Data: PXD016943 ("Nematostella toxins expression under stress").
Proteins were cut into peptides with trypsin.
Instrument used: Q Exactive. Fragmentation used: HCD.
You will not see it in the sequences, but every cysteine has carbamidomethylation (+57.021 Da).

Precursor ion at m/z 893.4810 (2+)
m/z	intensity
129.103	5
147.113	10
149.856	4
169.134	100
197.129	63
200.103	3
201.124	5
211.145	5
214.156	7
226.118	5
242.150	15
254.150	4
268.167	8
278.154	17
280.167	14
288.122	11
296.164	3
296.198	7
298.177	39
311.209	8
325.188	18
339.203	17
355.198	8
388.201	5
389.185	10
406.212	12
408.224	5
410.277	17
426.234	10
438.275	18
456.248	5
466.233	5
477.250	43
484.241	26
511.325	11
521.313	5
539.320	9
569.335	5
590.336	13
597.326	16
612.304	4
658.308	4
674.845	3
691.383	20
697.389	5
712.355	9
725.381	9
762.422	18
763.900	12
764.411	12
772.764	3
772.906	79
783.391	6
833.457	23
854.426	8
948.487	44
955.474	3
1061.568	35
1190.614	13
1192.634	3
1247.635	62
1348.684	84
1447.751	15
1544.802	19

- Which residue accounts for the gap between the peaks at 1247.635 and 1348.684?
  Measured gap 101.049 versus residue mass 101.048: a match to threonine (T).

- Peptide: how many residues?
  It has 18 residues.

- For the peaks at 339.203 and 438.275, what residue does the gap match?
  The match is valine (V): gap 99.072, residue mass 99.068.

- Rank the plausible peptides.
  AGLPVTGEIDAATIAQMK (high, 99%)

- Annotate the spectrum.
  129.103 (y1-H2O) | 147.113 (y1) | 169.134 (internal-PV-CO) | 197.129 (internal-PV) | 200.103 (internal-AQ) | 201.124 (internal-VT) | 211.145 (internal-LP) | 214.156 (a3) | 242.150 (b3) | 268.167 (internal-GLP) | 278.154 (y2) | 280.167 (internal-PVT-H2O) | 288.122 (internal-TGE) | 298.177 (internal-PVT) | 311.209 (a4) | 339.203 (b4) | 355.198 (internal-PVTG) | 388.201 (y3-H2O) | 389.185 (y3-NH3) | 406.212 (y3) | 410.277 (a5) | 438.275 (b5) | 466.233 (y9-NH3²⁺) | 477.250 (y4) | 484.241 (internal-PVTGE) | 511.325 (a6) | 521.313 (b6-H2O) | 539.320 (b6) | 590.336 (y5) | 597.326 (internal-PVTGEI) | 674.845 (y13²⁺) | 691.383 (y6) | 697.389 (a8) | 725.381 (b8) | 762.422 (y7) | 763.900 (y15-H2O²⁺) | 772.906 (y15²⁺) | 833.457 (y8) | 948.487 (y9) | 1061.568 (y10) | 1190.614 (y11) | 1247.635 (y12) | 1348.684 (y13) | 1447.751 (y14) | 1544.802 (y15)

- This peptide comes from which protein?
  Peptidoglycan binding-like domain-containing protein (NEMVEDRAFT_v1g214361, A7SM14), residues 200 to 217; number of other genes with the same peptide: 2.

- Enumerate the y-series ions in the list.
  y1, y2, y3, y4, y5, y6, y7, y8, y9, y10, y11, y12, y13, y14 and y15.

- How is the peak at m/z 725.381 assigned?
  The identity of the m/z 725.381 peak is b8: the first 8 residues (AGLPVTGE), charge 1+.

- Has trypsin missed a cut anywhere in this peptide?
  No.